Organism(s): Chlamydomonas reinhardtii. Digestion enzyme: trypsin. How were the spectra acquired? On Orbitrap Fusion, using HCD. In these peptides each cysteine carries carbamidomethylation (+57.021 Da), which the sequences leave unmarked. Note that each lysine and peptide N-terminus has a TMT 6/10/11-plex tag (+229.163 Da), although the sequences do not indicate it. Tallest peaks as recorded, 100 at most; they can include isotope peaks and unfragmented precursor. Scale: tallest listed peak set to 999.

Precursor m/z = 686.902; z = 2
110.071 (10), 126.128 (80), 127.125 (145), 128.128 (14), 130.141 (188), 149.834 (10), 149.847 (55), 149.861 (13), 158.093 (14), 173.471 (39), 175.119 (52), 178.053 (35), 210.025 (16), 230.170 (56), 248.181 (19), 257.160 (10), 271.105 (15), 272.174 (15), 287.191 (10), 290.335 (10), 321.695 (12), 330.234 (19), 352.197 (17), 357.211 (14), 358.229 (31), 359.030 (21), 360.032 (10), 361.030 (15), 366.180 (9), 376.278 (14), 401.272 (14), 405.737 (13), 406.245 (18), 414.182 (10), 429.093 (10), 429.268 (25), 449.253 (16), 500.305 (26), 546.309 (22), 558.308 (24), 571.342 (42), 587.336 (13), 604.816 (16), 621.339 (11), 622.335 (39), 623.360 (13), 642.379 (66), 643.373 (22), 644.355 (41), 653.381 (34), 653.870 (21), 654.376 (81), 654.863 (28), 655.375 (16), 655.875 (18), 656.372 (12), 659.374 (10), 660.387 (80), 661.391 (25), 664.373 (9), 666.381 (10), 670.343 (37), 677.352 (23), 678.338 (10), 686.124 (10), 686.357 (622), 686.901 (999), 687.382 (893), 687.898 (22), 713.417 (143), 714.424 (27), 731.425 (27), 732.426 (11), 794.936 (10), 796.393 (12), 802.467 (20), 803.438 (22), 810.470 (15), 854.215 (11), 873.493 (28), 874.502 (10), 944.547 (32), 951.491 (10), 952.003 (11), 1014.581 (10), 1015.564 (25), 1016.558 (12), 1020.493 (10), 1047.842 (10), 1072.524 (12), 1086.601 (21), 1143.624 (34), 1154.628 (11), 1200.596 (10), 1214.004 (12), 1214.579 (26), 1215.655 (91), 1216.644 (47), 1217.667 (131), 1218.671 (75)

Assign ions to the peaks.
y1 at 175.119 | y2 at 272.174 | y6 at 660.387 | y7 at 731.425 | y8 at 802.467 | y9 at 873.493 | y10 at 944.547 | y11 at 1015.564 | y12 at 1086.601 | b1 at 287.191 | b2 at 358.229 | b3 at 429.268 | b4 at 500.305 | b5 at 571.342 | b6 at 642.379 | b7 at 713.417 | b8 at 810.470 | y1-NH3 at 158.093 | y3-NH3 at 352.197 | y4-NH3 at 449.253 | y5-NH3 at 546.309 | a2 at 330.234 | a3 at 401.272 | p++ at 686.901 | cleaved tag at 230.170 | tag reporter at 126.128 | tag reporter at 127.125 | tag reporter at 128.128 | tag reporter at 130.141 | y6 13C at 661.391 | b7 13C at 714.424 | y7 13C at 732.426 | y9 13C at 874.502 | y11 13C at 1016.558

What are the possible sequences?
GAAAAAAPPPPPR [very strong, 99%]

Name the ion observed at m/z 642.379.
m/z 642.379: b6, the first 6 residues (GAAAAA), charge 1+.

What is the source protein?
Uncharacterized protein (CHLRE_02g095125v5, A0A2K3E1T9), residues 1673 to 1685.